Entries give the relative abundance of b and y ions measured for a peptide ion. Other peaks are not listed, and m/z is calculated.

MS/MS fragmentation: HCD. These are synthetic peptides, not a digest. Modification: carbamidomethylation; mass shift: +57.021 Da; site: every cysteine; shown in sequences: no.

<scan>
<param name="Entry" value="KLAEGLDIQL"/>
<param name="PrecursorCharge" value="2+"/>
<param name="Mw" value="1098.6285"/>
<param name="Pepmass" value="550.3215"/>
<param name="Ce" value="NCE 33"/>
<mass_to_charge>727.398 840.483 132.102 612.372 260.160 968.541 442.266 499.287 313.223 364.203 242.186</mass_to_charge>
<intensity>100 32 22 13 10 9 6 6 3 3 2</intensity>
<ann>"b7" "b8" "y1" "b6" "y2" "b9" "b4" "b5" "b3" "b7 2+" "b2"</ann>
</scan>

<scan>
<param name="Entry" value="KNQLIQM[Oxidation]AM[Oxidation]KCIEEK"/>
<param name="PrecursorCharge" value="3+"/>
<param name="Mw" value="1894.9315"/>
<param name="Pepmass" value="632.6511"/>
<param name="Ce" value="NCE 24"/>
<mass_to_charge>884.426 276.155 810.899 827.404 706.833 147.113 875.420 650.291 597.372 763.375 678.313 243.145 746.378 484.288 371.204 806.408 436.737 586.261 689.836 405.198 872.466 403.707 943.503 477.225</mass_to_charge>
<intensity>100 38 32 15 14 14 14 13 11 11 6 5 5 5 4 4 4 4 4 3 3 3 3 2</intensity>
<ann>"y14 2+" "y2" "b13 2+" "y13 2+" "y11 2+" "y1" "b14 2+" "y10 2+" "b5" "y12 2+" "y5" "b2" "b12 2+" "b4" "b3" "y6" "b7 2+" "y9 2+" "b11 2+" "y3" "b7" "y6 2+" "b8" "y7 2+"</ann>
</scan>

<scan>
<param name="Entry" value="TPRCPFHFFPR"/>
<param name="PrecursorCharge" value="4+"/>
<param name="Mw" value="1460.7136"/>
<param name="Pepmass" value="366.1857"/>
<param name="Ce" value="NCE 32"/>
<mass_to_charge>566.309 272.172 419.240 175.119 454.229 703.367 352.187 632.314 759.361 850.436 421.878 425.722 474.248 515.240 554.263 448.713 947.489 355.209 283.658 210.124 258.123 199.108 136.589 306.650</mass_to_charge>
<intensity>100 46 43 29 25 24 23 5 4 3 3 3 3 2 2 1 1 1 1 1 1 1 1 1</intensity>
<ann>"y4" "y2" "y3" "y1" "y10 3+" "y5" "y5 2+" "y9 2+" "b6" "y6" "y9 3+" "y6 2+" "y7 2+" "b4" "y8 2+" "b7 2+" "y7" "b3" "y4 2+" "y3 2+" "b4 2+" "b2" "y2 2+" "b5 2+"</ann>
</scan>

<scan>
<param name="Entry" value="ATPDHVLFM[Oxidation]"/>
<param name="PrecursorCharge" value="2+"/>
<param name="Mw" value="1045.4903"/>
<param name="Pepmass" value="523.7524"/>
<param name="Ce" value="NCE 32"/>
<mass_to_charge>166.053 313.122 173.092 874.413 437.710 426.206 621.299 734.383 662.333 525.274 881.452 522.231 777.360 488.234 389.184 975.460 331.670</mass_to_charge>
<intensity>100 77 48 43 41 11 9 8 6 4 4 4 3 2 1 1 1</intensity>
<ann>"y1" "y2" "b2" "y7" "y7 2+" "y3" "b6" "b7" "y5" "y4" "b8" "b5" "y6" "y8 2+" "y6 2+" "y8" "y5 2+"</ann>
</scan>

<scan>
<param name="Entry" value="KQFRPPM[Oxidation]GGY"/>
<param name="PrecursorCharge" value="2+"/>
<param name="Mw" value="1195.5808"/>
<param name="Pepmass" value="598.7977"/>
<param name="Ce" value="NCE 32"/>
<mass_to_charge>940.435 1068.493 637.265 560.330 182.081 793.366 257.161 508.261 239.103 451.239 901.471 540.212 404.229 296.124 958.493 479.750 657.383 754.436 443.159 377.722 534.750 329.195</mass_to_charge>
<intensity>100 63 43 41 30 20 13 12 12 11 7 7 7 6 4 3 3 2 2 2 2 2</intensity>
<ann>"y8" "y9" "y6" "b4" "y1" "y7" "b2" "b9 2+" "y2" "b7 2+" "b7" "y5" "b3" "y3" "b8" "b8 2+" "b5" "b6" "y4" "b6 2+" "y9 2+" "b5 2+"</ann>
</scan>

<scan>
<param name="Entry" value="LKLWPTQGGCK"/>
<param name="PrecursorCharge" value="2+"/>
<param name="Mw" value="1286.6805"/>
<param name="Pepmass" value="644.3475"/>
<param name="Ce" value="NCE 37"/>
<mass_to_charge>747.345 242.186 933.425 355.270 421.186 650.293 549.245 1046.509 364.165 307.143 147.113 541.350 374.176 587.805 467.216 1174.604</mass_to_charge>
<intensity>100 28 26 22 22 15 12 11 7 6 5 4 3 2 1 1</intensity>
<ann>"y7" "b2" "y8" "b3" "y4" "y6" "y5" "y9" "y3" "y2" "y1" "b4" "y7 2+" "y10 2+" "y8 2+" "y10"</ann>
</scan>

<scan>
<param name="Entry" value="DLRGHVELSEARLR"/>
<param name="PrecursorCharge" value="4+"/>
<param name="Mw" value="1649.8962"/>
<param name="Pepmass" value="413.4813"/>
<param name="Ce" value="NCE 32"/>
<mass_to_charge>487.275 422.754 579.300 258.174 536.809 290.154 366.212 404.209 175.119 385.219 229.118 339.688 288.203 474.936 460.751 731.416 678.368 442.241 504.267 807.411 403.895 455.241 358.208 512.630 515.341 633.849 322.696 644.384 282.171 605.339 568.788 844.500 222.656</mass_to_charge>
<intensity>100 59 55 52 34 24 19 15 13 10 7 6 5 5 5 4 3 3 3 3 2 2 2 2 2 1 1 1 1 1 1 1 1</intensity>
<ann>"y8 2+" "y7 2+" "b5" "y4 2+" "y9 2+" "b5 2+" "y6 2+" "b7 2+" "y1" "b3" "b2" "b6 2+" "y2" "y12 3+" "b8 2+" "y6" "b6" "b4" "b9 2+" "b7" "y10 3+" "b12 3+" "y9 3+" "y13 3+" "y4" "y11 2+" "y5 2+" "y5" "y7 3+" "y10 2+" "b10 2+" "y7" "y3 2+"</ann>
</scan>

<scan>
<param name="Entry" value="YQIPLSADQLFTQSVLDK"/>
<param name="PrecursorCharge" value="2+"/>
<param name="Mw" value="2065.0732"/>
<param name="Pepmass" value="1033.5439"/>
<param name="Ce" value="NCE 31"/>
<mass_to_charge>292.129 1661.875 831.441 1451.738 937.499 790.430 1178.642 1293.668 1050.583 1364.706 375.224 147.113 1564.822 405.213 262.140 561.324</mass_to_charge>
<intensity>100 42 32 20 13 12 10 8 8 6 6 5 5 5 4 4</intensity>
<ann>"b2" "y15" "y15 2+" "y13" "y8" "y7" "y10" "y11" "y9" "y12" "y3" "y1" "y14" "b3" "y2" "y5"</ann>
</scan>

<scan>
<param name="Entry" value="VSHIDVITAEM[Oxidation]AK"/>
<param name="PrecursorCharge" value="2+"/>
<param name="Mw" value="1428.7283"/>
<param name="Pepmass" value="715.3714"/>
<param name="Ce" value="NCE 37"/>
<mass_to_charge>324.167 552.278 993.492 365.185 666.313 651.346 147.113 218.150 437.251 779.397 494.228 1106.576 565.265 764.430 622.321 878.465 187.108 1065.557 865.478 665.837 936.515</mass_to_charge>
<intensity>100 32 25 23 22 17 17 16 15 12 12 11 10 9 8 7 4 4 3 3 3</intensity>
<ann>"b3" "b5" "y9" "y3" "y6" "b6" "y1" "y2" "b4" "y7" "y4" "y10" "y5" "b7" "y11 2+" "y8" "b2" "b10" "b8" "y12 2+" "b9"</ann>
</scan>

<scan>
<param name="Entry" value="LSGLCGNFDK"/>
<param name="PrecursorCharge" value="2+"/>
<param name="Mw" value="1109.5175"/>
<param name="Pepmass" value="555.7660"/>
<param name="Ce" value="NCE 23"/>
<mass_to_charge>910.409 740.303 997.441 201.123 499.224 580.273 455.708 258.145 371.229 853.387 370.655 262.140 531.260 427.197 964.419 147.113 409.208 523.251 849.392</mass_to_charge>
<intensity>100 86 63 45 36 30 22 18 16 12 8 7 6 6 5 5 4 4 1</intensity>
<ann>"y8" "y6" "y9" "b2" "y9 2+" "y5" "y8 2+" "b3" "b4" "y7" "y6 2+" "y2" "b5" "y7 2+" "b9" "y1" "y3" "y4" "b8"</ann>
</scan>

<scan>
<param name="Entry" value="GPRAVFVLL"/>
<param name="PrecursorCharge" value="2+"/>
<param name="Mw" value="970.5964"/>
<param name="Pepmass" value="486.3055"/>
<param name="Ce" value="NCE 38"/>
<mass_to_charge>628.357 727.425 132.102 245.186 481.288 840.509 311.183 382.220</mass_to_charge>
<intensity>100 92 34 33 15 10 10 5</intensity>
<ann>"b6" "b7" "y1" "y2" "b5" "b8" "b3" "b4"</ann>
</scan>

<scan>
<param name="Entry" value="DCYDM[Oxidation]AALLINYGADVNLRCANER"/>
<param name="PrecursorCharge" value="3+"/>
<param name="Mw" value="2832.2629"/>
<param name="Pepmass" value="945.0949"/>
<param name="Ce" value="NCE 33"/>
<mass_to_charge>939.468 996.010 1031.529 566.288 882.926 1067.047 276.065 826.384 175.119 769.362 1131.569 554.155 687.831 439.128 843.265 649.272 1140.565 1198.078 701.191 403.190 516.754 304.162 623.802</mass_to_charge>
<intensity>100 90 87 83 81 62 56 52 38 26 19 17 14 13 12 10 9 7 6 6 6 5 5</intensity>
<ann>"y16 2+" "y17 2+" "y18 2+" "y9 2+" "y15 2+" "y19 2+" "b2" "y14 2+" "y1" "y13 2+" "y9" "b4" "y12 2+" "b3" "b7" "y5" "y20 2+" "y21 2+" "b5" "y6 2+" "y8 2+" "y2" "y10 2+"</ann>
</scan>